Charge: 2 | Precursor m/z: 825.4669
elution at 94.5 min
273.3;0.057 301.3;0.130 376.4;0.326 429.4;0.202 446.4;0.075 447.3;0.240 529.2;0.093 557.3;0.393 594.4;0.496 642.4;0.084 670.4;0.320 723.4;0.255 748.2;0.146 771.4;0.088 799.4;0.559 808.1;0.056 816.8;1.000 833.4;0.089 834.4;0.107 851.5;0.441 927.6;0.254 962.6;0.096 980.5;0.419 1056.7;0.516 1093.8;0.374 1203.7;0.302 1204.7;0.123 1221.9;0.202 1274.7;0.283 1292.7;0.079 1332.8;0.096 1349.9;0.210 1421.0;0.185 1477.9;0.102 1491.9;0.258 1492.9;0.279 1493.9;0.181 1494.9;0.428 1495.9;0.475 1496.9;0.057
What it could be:
#1 [+229.1629]-AQQLEQEFAK[+229.1629], 99%
Mods: a TMT 6/10/11-plex tag on the N-terminus and a TMT 6/10/11-plex tag on K10 | Precursor mass error: +0.1 ppm | Intensity explained: 75% | Bond coverage: 9 of 9 | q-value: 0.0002 | Source protein: Defective in cullin neddylation protein (PAPYR_403, A0ABQ8UZF0) | Position in protein: 86-95 | Taxon: Paratrimastix pyriformis | Order not shown by the fragments: none
Fragment matches: {"y1": 376.4, "y2": 447.3, "y3": 594.4, "y4": 723.4, "y5": 851.5, "y6": 980.5, "y7": 1093.8, "y8": 1221.9, "y9": 1349.9, "b1": 301.3, "b2": 429.4, "b3": 557.3, "b4": 670.4, "b5": 799.4, "b6": 927.6, "b7": 1056.7, "b8": 1203.7, "b9": 1274.7, "y5-NH3": 834.4, "y6-H2O": 962.6, "y9-NH3": 1332.8, "a1": 273.3, "a3": 529.2, "a4": 642.4, "parent-H2O++": 816.8, "b8 isotope": 1204.7}

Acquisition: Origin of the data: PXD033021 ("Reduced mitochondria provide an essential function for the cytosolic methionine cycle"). The sample was taken from Paratrimastix pyriformis. Sample details: material: cells; tmt channels: differential centrifugation subcellular fractions (LOPIT). Digestion enzyme: trypsin. Fragmentation was carried out by CID, with Orbitrap Fusion as the instrument. Fragment masses are of low resolution, good to about 0.5 m/z.